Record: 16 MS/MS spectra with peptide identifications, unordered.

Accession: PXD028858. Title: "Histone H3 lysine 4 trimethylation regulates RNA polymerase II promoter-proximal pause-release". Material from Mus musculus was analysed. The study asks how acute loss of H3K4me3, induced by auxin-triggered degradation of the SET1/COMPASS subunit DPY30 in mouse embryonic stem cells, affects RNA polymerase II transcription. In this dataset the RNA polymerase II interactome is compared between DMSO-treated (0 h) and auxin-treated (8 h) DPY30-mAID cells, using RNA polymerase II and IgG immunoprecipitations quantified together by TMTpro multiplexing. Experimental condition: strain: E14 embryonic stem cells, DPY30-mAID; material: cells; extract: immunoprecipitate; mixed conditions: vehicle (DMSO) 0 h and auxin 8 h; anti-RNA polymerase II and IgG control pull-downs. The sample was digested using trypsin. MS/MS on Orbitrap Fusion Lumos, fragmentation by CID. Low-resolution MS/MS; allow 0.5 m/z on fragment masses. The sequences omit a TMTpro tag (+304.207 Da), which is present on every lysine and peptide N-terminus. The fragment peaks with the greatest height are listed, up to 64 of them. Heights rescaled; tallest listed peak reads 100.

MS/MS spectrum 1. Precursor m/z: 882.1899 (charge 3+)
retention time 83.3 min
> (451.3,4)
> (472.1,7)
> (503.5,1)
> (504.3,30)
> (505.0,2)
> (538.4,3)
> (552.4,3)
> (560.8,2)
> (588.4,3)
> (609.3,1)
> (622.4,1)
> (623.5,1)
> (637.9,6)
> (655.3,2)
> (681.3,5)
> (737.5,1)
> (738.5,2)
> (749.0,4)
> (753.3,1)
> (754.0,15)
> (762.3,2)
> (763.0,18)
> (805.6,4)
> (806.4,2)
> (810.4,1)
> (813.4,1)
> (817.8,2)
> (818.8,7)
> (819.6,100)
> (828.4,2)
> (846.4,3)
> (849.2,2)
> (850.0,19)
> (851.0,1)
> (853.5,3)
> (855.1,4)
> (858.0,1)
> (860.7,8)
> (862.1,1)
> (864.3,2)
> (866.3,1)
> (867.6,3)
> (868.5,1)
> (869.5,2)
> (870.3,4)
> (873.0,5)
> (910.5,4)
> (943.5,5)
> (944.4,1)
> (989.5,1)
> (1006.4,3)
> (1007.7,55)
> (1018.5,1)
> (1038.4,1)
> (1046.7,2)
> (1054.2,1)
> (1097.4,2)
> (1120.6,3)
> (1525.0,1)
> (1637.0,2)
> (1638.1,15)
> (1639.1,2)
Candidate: KPELVVSYLPPGM(+15.99)ASK (prob. 99%)
Error: -0.5 ppm
Cleavages seen: 7 of 15
From protein: General transcription factor II-I (Gtf2i, Q9ESZ8)
Location: 645-660
Residues whose order the peaks leave open: K1-V5, S7-Y8, P11-A14
Marked peaks: y1 +K 451.3; y2 +S 538.4; y6 910.5; y7 +P 1007.7; y7^2 504.3; y8 +L 1120.6; y8^2 560.8; b5^2 588.4; b6^2 +V 637.9; b8 +SY 1525.0; b8^2 763.0; b9 +L 1638.1; b9^2 819.6; b8-H2O^2 754.0; b9 isotope 1639.1

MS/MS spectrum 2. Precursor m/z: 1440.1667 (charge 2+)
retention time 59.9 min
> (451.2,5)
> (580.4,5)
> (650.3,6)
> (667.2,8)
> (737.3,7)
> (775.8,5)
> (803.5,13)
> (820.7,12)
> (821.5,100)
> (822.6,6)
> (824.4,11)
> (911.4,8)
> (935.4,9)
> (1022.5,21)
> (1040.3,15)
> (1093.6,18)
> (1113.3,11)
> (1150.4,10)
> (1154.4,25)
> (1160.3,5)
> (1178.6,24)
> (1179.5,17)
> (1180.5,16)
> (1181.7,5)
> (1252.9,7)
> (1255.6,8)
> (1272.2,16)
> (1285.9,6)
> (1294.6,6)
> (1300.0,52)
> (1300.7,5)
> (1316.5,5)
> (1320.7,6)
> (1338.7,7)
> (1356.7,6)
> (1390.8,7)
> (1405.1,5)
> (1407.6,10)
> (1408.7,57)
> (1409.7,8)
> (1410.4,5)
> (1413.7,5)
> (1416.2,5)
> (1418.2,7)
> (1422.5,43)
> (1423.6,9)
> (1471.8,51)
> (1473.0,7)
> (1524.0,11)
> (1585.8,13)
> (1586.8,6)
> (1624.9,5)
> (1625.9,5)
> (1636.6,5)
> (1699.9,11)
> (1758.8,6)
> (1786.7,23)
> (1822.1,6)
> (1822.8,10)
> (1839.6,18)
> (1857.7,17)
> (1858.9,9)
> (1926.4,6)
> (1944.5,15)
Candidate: DTESSSENTTDNNSASNPGSEK (prob. 99%)
Error: -0.3 ppm
Cleavages seen: 17 of 21
From protein: Trinucleotide repeat-containing gene 6B protein (Tnrc6b, Q8BKI2)
Location: 244-265
Residues whose order the peaks leave open: D1-S4, P18-G19
Marked peaks: y1 +K 451.2; y2 +E 580.4; y3 +S 667.2; y5 +PG 821.5; y6 +N 935.4; y8 +AS 1093.6; y10 +NS 1294.6; y11 +N 1408.7; y12 +D 1524.0; y13 +T 1624.9; b4 737.3; b5 +S 824.4; b6 +S 911.4; b7 +E 1040.3; b8 +N 1154.4; b9 +T 1255.6; b10 +T 1356.7; b11 +D 1471.8; b12 +N 1585.8; b13 +N 1699.9; b14 +S 1786.7; b15 +A 1857.7; y5-H2O 803.5; y11-H2O 1390.8; y15-NH3 1822.8; b10-H2O 1338.7; a14 1758.8; y7 or b7-H2O 1022.5; b15-H2O or y15 1839.6; y5 isotope 822.6; y11 isotope 1409.7; b12 isotope 1586.8; y13 isotope 1625.9; b15 isotope 1858.9

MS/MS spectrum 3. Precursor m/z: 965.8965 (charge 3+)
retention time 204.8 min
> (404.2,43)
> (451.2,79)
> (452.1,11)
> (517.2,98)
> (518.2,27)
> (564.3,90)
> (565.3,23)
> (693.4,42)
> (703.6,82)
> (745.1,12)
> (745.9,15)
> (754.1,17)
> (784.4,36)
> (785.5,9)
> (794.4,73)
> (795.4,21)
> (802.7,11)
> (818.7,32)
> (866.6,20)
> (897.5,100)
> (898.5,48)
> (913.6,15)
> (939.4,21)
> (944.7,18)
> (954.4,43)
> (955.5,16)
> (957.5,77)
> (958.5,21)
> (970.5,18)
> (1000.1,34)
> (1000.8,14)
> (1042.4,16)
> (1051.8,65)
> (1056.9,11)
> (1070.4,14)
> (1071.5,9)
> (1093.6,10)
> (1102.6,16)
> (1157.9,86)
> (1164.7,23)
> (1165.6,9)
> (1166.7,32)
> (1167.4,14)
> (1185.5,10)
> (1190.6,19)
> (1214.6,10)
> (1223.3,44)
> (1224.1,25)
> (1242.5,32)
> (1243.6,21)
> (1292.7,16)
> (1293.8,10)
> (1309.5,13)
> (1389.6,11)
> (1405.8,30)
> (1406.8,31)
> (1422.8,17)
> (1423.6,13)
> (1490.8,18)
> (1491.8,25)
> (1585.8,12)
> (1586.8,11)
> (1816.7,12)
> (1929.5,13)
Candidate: VLPGLLGPLQITM(+15.99)GDIYTELK (prob. 99%)
Error: -0.4 ppm
Cleavages seen: 16 of 20
From protein: Putative RNA polymerase II subunit B1 CTD phosphatase Rpap2 (Rpap2, Q8VC34)
Location: 518-538
Residues whose order the peaks leave open: P3-L5, G7-L9
Marked peaks: y1 +K 451.2; y2 +L 564.3; y3 +E 693.4; y4 +T 794.4; y5 +Y 957.5; y6 +I 1070.4; y7 +D 1185.5; y8 +G 1242.5; y9 +M(+15.99) 1389.6; y10 +T 1490.8; y10^2 745.9; y11^2 +I 802.7; y12^2 +Q 866.6; y15^2 +GPL 1000.1; y16^2 +L 1056.9; y19^2 +PGL 1190.6; b1 +V 404.2; b2 +L 517.2; b5 +PGL 784.4; b6 +L 897.5; b9 +GPL 1164.7; b10 +Q 1292.7; b11 +I 1405.8; b11^2 703.6; b12^2 +T 754.1; b15^2 +M(+15.99)GD 913.6; b16^2 +I 970.5; b17^2 +Y 1051.8; b18^2 +T 1102.6; b19^2 +E 1166.7; b20^2 +L 1223.3; y5-H2O 939.4; y11-H2O 1585.8; b12-H2O^2 745.1; b20-H2O^2 or b20-NH3^2 1214.6; y1 isotope 452.1; b2 isotope 518.2; y2 isotope 565.3; b5 isotope 785.5; y4 isotope 795.4; b6 isotope 898.5; y5 isotope 958.5; y6 isotope 1071.5; b9 isotope 1165.6; y8 isotope 1243.6; b10 isotope 1293.8; b11 isotope 1406.8; y11-H2O isotope 1586.8

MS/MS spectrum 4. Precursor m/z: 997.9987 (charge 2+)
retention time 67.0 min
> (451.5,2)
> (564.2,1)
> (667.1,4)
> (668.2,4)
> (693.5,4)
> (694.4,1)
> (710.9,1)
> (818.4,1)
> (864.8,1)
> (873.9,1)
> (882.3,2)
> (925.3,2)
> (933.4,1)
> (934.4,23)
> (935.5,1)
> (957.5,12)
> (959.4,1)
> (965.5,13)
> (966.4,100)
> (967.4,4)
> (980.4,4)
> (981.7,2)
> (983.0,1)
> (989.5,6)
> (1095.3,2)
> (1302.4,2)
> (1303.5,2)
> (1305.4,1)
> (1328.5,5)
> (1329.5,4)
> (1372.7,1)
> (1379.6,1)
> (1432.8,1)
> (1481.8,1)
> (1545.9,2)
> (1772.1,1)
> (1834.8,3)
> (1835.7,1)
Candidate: M(+15.99)TAEEM(+15.99)ASDELK (prob. 90%)
Error: -0.2 ppm
Cleavages seen: 2 of 11
From protein: Transcription elongation factor A protein 1 (Tcea1, P10711)
Location: 223-234
Residues whose order the peaks leave open: M1-M6, A7-D9, E10-K12
Marked peaks: y3 +ELK 693.5; y6 +ASD 966.4; b9 1302.4; y3 isotope 694.4; y6 isotope 967.4

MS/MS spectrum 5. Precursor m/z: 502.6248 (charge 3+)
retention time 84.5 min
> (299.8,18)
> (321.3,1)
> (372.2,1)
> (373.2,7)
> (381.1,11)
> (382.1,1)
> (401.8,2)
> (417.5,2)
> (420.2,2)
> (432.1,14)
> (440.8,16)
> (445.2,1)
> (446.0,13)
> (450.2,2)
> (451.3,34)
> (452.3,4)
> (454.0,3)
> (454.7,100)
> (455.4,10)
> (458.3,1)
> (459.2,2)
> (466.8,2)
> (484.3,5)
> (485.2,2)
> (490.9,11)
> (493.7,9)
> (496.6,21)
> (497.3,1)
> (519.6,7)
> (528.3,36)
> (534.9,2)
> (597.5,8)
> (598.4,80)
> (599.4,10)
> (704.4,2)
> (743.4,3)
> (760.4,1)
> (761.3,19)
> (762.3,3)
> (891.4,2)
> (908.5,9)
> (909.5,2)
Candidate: DLGNGFFK (prob. 99%)
Error: -0.6 ppm
Cleavages seen: 4 of 7
From protein: RNA polymerase II-associated protein 3 (Rpap3, Q9D706)
Location: 289-296
Residues whose order the peaks leave open: D1-N4
Marked peaks: y1 +K 451.3; y2 +F 598.4; y2^2 299.8; y3^2 +F 373.2; y4^2 +G 401.8; b4 704.4; b5 +G 761.3; b5^2 381.1; b6 +F 908.5; b6^2 454.7; b7^2 +F 528.3; b5-H2O 743.4; b6-NH3 891.4; b6-H2O^2 446.0; precursor-H2O^3 496.6; y1 isotope 452.3; y2 isotope 599.4; b5 isotope 762.3; b6 isotope 909.5

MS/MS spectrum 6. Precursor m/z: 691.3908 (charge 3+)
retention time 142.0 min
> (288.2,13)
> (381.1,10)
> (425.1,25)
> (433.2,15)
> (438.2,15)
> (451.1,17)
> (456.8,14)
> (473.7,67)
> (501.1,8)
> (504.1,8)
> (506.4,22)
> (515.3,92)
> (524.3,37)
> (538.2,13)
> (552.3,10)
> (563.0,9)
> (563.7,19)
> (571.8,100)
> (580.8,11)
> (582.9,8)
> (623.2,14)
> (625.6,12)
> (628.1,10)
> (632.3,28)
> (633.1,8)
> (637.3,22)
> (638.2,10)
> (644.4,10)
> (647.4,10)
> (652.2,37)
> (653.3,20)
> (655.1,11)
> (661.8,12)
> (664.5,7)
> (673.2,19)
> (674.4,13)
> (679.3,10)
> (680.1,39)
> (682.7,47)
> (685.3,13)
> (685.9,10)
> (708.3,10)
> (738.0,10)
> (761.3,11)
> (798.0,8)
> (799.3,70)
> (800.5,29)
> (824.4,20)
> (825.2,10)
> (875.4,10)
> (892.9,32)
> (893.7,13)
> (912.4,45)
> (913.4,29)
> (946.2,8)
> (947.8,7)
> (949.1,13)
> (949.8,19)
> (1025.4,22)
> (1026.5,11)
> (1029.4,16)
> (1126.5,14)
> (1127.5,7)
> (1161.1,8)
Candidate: QAQENATLLFNIHLR (prob. 99%)
Error: +0.3 ppm
Cleavages seen: 13 of 14
From protein: DNA-directed RNA polymerase II subunit RPB1 (Polr2a, P08775)
Location: 1032-1046
Residues whose order the peaks leave open: L14-R15
Marked peaks: y2 +LR 288.2; y3 +H 425.1; y4 +I 538.2; y5 +N 652.2; y6 +F 799.3; y7 +L 912.4; y7^2 456.8; y8 +L 1025.4; y9 +T 1126.5; y9^2 563.7; b1 +Q 433.2; b2 +A 504.1; b3 +Q 632.3; b4 +E 761.3; b5 +N 875.4; b6^2 +A 473.7; b7^2 +T 524.3; b8^2 +L 580.8; b9^2 +L 637.3; b12^2 +FNI 824.4; b13^2 +H 892.9; b7-H2O 1029.4; b7-H2O^2 515.3; b8-H2O^2 571.8; precursor-H2O^3 685.3; b3 isotope 633.1; y5 isotope 653.3; y7 isotope 913.4; y8 isotope 1026.5; y9 isotope 1127.5

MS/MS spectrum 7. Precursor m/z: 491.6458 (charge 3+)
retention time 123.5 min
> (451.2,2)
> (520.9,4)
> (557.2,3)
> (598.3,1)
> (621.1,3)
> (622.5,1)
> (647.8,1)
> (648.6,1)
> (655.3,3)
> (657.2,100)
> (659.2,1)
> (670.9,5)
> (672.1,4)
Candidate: RIPFGFK (prob. 90%)
Error: -0.3 ppm
Cleavages seen: 2 of 6
From protein: DNA-directed RNA polymerase II subunit RPB1 (Polr2a, P08775)
Location: 797-803
Residues whose order the peaks leave open: R1-F4, G5-F6
Marked peaks: y1 +K 451.2; y3 +GF 655.3

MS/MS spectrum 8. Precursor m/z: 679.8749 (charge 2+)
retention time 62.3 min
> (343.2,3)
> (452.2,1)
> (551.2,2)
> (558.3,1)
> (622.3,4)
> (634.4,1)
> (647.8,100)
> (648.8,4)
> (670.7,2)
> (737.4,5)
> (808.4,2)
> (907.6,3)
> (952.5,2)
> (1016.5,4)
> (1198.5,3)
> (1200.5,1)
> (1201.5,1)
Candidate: M(+15.99)VAPPAEPAR (prob. 90%)
Error: +0.3 ppm
Cleavages seen: 4 of 9
From protein: LIM domain-binding protein 1 (Ldb1, P70662)
Location: 281-290
Residues whose order the peaks leave open: P4-E7, P8-R10
Marked peaks: y3 +PAR 343.2; y7 737.4; y8 +A 808.4; y9 +V 907.6; b7 1016.5

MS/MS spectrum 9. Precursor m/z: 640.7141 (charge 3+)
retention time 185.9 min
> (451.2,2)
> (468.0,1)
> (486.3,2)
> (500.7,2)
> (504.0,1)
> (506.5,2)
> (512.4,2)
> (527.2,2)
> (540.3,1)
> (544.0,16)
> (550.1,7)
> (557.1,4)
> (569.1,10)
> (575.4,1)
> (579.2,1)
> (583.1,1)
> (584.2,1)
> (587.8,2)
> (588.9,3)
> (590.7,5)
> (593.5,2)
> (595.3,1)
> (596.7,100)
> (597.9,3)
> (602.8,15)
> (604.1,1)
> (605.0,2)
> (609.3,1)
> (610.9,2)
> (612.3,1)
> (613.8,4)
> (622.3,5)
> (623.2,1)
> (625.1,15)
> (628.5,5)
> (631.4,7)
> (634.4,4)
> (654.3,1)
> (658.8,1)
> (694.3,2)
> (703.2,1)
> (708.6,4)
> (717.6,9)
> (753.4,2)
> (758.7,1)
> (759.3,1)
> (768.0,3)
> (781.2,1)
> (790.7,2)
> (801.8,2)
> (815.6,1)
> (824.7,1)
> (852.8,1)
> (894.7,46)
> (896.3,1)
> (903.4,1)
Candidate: GPEEVLALIDQK (prob. 90%)
Error: -1.0 ppm
Cleavages seen: 2 of 11
From protein: HAUS augmin-like complex subunit 5 (Haus5, Q9D786)
Location: 417-428
Residues whose order the peaks leave open: G1-E4, V5-I9, D10-K12
Marked peaks: y8^2 602.8; b4 717.6; b9^2 613.8; y7-H2O^2 544.0

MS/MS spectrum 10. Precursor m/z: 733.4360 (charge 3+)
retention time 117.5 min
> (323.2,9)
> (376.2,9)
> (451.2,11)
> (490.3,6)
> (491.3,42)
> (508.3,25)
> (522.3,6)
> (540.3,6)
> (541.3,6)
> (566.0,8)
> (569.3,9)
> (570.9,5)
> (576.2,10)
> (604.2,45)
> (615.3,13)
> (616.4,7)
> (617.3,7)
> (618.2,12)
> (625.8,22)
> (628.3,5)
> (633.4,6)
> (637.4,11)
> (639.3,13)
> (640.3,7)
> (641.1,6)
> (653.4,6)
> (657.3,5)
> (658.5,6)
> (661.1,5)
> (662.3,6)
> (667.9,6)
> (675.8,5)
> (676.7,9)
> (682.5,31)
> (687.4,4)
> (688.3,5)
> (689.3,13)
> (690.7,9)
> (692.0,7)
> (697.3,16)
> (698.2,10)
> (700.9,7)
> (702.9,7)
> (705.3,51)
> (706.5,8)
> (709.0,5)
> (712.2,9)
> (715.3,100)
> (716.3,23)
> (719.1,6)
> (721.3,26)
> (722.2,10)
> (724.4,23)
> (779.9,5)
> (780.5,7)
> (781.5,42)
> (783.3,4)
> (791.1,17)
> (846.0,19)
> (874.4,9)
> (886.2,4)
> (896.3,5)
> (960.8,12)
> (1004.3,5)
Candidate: DSGILFDVVLVVEGK (prob. 90%)
Error: +0.3 ppm
Cleavages seen: 7 of 14
From protein: Kelch-like protein 22 (Klhl22, Q99JN2)
Location: 45-59
Residues whose order the peaks leave open: D1-L5, F6-V8
Marked peaks: y1 +K 451.2; y2 +G 508.3; y3 +E 637.4; y10^2 705.3; b8^2 576.2; b9^2 +V 625.8; b10^2 +L 682.5; b12^2 +VV 781.5; b13^2 +E 846.0; b14^2 +G 874.4; y2-NH3 491.3

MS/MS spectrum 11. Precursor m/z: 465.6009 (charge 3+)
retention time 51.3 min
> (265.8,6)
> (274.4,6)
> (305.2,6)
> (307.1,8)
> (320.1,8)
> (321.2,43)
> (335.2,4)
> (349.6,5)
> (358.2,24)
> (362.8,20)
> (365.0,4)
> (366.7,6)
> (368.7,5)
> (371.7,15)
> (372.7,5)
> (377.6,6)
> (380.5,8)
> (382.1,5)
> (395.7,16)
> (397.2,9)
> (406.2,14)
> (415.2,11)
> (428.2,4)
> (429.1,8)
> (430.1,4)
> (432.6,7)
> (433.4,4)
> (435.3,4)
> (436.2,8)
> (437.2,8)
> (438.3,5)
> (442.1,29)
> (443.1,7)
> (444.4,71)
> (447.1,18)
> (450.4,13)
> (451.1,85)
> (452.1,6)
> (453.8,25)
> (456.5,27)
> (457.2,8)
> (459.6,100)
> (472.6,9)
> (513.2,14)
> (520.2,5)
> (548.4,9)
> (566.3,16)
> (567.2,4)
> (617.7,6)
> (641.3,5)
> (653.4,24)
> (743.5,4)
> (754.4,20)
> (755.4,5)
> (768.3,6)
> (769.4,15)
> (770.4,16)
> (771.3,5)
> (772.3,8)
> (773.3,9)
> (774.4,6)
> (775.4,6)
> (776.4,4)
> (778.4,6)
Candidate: HAQTSDK (prob. 99%)
Error: -0.1 ppm
Cleavages seen: 5 of 6
From protein: Nucleolar complex protein 4 homolog (Noc4l, Q8BHY2)
Location: 233-239
Residues whose order the peaks leave open: H1-A2
Marked peaks: y1 +K 451.1; y2 +D 566.3; y3 +S 653.4; y4 +T 754.4; y4^2 377.6; b2 +HA 513.2; b3 +Q 641.3; b3^2 321.2; b4^2 +T 371.7; b5^2 +S 415.2; b6^2 +D 472.6; b4-H2O^2 362.8; b5-H2O^2 406.2; b1 or y5^2 442.1; precursor-H2O^3 459.6; y1 isotope 452.1; y2 isotope 567.2; y4 isotope 755.4

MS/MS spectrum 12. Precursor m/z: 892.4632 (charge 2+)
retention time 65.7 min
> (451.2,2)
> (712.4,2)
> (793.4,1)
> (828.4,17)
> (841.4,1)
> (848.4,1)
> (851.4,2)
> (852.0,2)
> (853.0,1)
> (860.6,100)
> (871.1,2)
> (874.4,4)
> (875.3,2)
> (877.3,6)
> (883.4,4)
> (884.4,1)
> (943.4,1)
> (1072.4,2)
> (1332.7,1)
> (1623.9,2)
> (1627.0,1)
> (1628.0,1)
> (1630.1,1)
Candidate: M(+15.99)SQYLENM(+15.99)K (prob. 90%)
Error: -1.3 ppm
Cleavages seen: 1 of 8
From protein: NADH-cytochrome b5 reductase 3 (Cyb5r3, Q9DCN2)
Location: 127-135
Residues whose order the peaks leave open: M1-L5, E6-K9
Marked peaks: b5 943.4; precursor-H2O^2 883.4

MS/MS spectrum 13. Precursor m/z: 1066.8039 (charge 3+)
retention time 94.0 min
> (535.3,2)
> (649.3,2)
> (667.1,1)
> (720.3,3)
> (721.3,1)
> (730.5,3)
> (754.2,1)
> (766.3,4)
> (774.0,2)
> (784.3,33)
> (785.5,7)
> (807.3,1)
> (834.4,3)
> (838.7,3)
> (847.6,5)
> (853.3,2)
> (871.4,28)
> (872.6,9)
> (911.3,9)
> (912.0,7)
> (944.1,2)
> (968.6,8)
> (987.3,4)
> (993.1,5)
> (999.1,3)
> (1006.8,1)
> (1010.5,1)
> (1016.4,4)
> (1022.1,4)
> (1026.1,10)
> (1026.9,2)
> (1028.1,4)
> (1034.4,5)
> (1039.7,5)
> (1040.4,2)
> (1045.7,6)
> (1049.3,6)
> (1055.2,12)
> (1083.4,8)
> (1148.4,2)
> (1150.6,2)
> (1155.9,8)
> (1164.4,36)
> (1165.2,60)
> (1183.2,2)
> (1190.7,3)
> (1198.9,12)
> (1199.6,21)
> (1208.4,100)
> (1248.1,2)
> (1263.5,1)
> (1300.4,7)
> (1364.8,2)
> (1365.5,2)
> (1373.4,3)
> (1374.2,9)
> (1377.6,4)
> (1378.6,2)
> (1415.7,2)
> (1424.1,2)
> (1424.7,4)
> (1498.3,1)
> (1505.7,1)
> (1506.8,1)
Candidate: DDGELGGNFLHSFQNDNYSPSM(+15.99)TM(+15.99)SV (prob. 99%)
Error: +0.6 ppm
Cleavages seen: 11 of 25
From protein: Single-stranded DNA-binding protein 3 (Ssbp3, Q9D032)
Location: 363-388
Residues whose order the peaks leave open: D1-L5, G6-H11, P20-S21, M22-V26
Marked peaks: y7 784.3; y8 +S 871.4; y9 +Y 1034.4; y10 +N 1148.4; y12 +ND 1377.6; y21^2 1183.2; b5 834.4; b11^2 730.5; b12^2 +S 774.0; b13^2 +F 847.6; b14^2 +Q 911.3; b15^2 +N 968.6; b16^2 +D 1026.1; b17^2 +N 1083.4; b18^2 +Y 1164.4; b19^2 +S 1208.4; b21^2 +PS 1300.4; y7-H2O 766.3; y9-H2O 1016.4; b19-H2O^2 1198.9; b18-H2O^2 or b18-NH3^2 1155.9; y7 isotope 785.5; y8 isotope 872.6; y12 isotope 1378.6

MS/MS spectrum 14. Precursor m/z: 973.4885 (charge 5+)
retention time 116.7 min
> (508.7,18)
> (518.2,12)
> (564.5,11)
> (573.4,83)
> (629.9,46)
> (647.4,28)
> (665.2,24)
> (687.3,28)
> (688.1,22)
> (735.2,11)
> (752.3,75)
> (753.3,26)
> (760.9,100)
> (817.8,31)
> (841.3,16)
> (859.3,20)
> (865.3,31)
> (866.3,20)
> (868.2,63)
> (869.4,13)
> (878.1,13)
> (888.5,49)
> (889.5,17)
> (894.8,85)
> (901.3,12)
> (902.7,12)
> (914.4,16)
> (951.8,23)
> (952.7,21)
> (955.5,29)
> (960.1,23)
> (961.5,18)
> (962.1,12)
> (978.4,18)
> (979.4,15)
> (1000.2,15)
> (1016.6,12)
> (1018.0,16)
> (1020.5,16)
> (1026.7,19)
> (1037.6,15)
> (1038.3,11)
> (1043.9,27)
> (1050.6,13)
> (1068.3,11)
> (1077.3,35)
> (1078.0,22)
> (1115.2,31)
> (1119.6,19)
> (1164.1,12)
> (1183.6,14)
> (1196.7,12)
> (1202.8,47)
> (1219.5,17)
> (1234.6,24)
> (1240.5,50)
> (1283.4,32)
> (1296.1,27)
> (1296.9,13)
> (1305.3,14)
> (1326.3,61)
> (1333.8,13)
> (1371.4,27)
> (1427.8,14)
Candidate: LDNLQQEIDFLTALYQAELSQM(+15.99)QTQISETNVILSM(+15.99)DNNR (prob. 90%)
Error: +3.0 ppm
Cleavages seen: 10 of 38
From protein: Keratin, type II cytoskeletal 1 (KRT1, P04264)
Location: 305-343
Residues whose order the peaks leave open: L1-Q5, D9-F10, L11-V31, D36-R39
Marked peaks: y4 518.2; y5 +M(+15.99) 665.2; y6 +S 752.3; y7 +L 865.3; y8 +I 978.4; b5 888.5; b6 +Q 1016.6; b7^2 +E 573.4; b8^2 +I 629.9; b10^2 +DF 760.9; y8-NH3 961.5; y6 isotope 753.3; y7 isotope 866.3; b5 isotope 889.5

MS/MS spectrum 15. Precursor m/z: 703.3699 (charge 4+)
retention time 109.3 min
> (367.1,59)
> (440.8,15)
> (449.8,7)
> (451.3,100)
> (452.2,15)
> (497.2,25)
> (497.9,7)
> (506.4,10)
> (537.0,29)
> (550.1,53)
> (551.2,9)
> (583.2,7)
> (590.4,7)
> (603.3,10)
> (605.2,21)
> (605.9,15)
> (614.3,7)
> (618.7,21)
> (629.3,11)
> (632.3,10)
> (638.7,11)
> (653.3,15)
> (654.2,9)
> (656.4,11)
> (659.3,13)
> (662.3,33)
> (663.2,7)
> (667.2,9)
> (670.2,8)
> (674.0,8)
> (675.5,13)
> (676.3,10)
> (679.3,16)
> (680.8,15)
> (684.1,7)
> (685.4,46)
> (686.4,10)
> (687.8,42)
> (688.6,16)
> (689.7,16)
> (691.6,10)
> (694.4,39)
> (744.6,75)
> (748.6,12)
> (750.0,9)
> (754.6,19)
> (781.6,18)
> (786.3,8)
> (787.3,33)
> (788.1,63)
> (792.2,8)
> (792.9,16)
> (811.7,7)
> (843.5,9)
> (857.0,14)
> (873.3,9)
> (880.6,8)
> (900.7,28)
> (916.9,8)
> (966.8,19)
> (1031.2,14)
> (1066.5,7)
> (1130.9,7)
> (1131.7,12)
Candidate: NYASASLSEFLSEEVEAEVK (prob. 99%)
Error: -0.5 ppm
Cleavages seen: 13 of 19
From protein: Nucleolar protein 58 (Nop58, Q6DFW4)
Location: 216-235
Residues whose order the peaks leave open: N1-A3, S4-S6, V15-E16
Marked peaks: y1 +K 451.3; y2 +V 550.1; y3 +E 679.3; y8^2 618.7; y11^2 +FLS 792.9; y12^2 +E 857.0; y13^2 +S 900.7; b3 +NYA 653.3; b6^2 +SAS 449.8; b9^2 +LSE 614.3; b10^2 +F 687.8; b11^2 +L 744.6; b12^2 +S 788.1; b14^2 +EE 916.9; b16^2 +VE 1031.2; b17^2 +A 1066.5; b18^2 +E 1130.9; b13-H2O^2 843.5; y9^2 or y3-NH3 662.3; y1 isotope 452.2; y2 isotope 551.2

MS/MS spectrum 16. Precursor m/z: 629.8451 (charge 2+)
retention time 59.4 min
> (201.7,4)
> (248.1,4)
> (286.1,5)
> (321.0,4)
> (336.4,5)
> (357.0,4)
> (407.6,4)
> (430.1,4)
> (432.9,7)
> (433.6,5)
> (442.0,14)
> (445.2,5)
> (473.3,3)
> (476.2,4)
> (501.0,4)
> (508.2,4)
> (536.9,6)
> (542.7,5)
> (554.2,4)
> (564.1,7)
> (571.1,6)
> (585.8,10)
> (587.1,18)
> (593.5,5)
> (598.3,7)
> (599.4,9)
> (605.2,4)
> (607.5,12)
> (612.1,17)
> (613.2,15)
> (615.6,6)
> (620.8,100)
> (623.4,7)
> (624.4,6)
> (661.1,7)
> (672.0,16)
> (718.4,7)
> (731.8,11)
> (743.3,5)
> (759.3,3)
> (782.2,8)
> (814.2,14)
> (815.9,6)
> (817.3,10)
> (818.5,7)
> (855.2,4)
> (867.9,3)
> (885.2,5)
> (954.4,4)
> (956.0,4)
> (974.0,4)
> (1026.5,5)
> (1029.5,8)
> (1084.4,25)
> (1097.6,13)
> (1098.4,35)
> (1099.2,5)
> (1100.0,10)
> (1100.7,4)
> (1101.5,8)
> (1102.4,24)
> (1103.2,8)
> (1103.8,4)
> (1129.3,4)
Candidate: HTEAAAAQR (prob. 98%)
Error: +0.5 ppm
Cleavages seen: 6 of 8
From protein: Heterogeneous nuclear ribonucleoprotein D0 (Hnrnpd, Q60668)
Location: 86-94
Residues whose order the peaks leave open: T2-E3, A7-Q8
Marked peaks: y6 587.1; y8 +TE 817.3; b1 +H 442.0; b3 +TE 672.0; b4 +A 743.3; b5 +A 814.2; b6 +A 885.2; b8 +AQ 1084.4; y3-NH3 357.0; precursor-H2O^2 620.8